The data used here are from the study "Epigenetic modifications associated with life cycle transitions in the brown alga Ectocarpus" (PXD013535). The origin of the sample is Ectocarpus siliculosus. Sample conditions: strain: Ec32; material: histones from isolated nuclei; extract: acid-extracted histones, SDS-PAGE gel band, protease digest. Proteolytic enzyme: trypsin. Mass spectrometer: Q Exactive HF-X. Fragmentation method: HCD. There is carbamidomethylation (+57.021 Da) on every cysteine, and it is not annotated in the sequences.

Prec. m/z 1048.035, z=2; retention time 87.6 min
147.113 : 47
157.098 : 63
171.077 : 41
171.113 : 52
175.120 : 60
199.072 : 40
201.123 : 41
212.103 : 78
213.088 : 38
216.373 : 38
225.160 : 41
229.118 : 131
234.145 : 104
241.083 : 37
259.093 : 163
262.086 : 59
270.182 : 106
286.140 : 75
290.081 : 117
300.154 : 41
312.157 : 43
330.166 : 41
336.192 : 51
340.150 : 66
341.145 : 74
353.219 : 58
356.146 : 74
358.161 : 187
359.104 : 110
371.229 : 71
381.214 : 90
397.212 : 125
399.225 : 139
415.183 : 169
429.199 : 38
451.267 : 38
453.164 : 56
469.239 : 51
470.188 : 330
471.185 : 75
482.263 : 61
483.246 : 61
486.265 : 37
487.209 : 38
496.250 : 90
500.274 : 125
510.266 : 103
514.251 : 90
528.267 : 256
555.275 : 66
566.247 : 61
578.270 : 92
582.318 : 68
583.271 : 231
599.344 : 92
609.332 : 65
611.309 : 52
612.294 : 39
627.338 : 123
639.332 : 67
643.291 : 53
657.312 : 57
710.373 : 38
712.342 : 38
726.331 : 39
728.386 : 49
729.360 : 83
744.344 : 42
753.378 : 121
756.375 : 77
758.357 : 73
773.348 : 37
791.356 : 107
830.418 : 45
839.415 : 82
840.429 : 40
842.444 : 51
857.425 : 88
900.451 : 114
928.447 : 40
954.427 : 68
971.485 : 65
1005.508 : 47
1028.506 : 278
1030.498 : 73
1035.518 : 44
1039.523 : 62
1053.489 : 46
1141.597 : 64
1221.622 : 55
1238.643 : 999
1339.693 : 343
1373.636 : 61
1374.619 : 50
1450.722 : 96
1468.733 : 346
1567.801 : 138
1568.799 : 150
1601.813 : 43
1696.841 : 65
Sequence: LGVEEVETPIGAFNELYSK
Probability: 99%
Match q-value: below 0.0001
Protein match: Prefoldin subunit 3 (Esi_0063_0108, D7G5B3)
Position in protein: 45-63
Order not fixed by the main ion series: L1-G2, E15-L16
Marked peaks: y1 +K at 147.113, y2 +S at 234.145, y3 +Y at 397.212, y5 +EL at 639.332, y6 +N at 753.378, y7 +F at 900.451, y8 +A at 971.485, y9 +G at 1028.506, y10 +I at 1141.597, y11 +P at 1238.643, y12 +T at 1339.693, y13 +E at 1468.733, y14 +V at 1567.801, y15 +E at 1696.841, b2 +LG at 171.113, b3 +V at 270.182, b4 +E at 399.225, b5 +E at 528.267, b6 +V at 627.338, b7 +E at 756.375, b8 +T at 857.425, y11-NH3 at 1221.622, y11-NH3++ at 611.309, y13-H2O at 1450.722, b4-H2O at 381.214, b8-H2O at 839.415, a4 at 371.229, a5 at 500.274, a6 at 599.344, a7 at 728.386, prec-NH3++ at 1039.523, internal GV at 157.098, internal VE-CO at 201.123, internal VE at 229.118, internal EE-H2O at 241.083, internal EE at 259.093, internal GVE at 286.140, internal VET-H2O at 312.157, internal VET at 330.166, internal VEE-H2O at 340.150, internal VEE at 358.161, internal GVEE at 415.183, y14 iso1 at 1568.799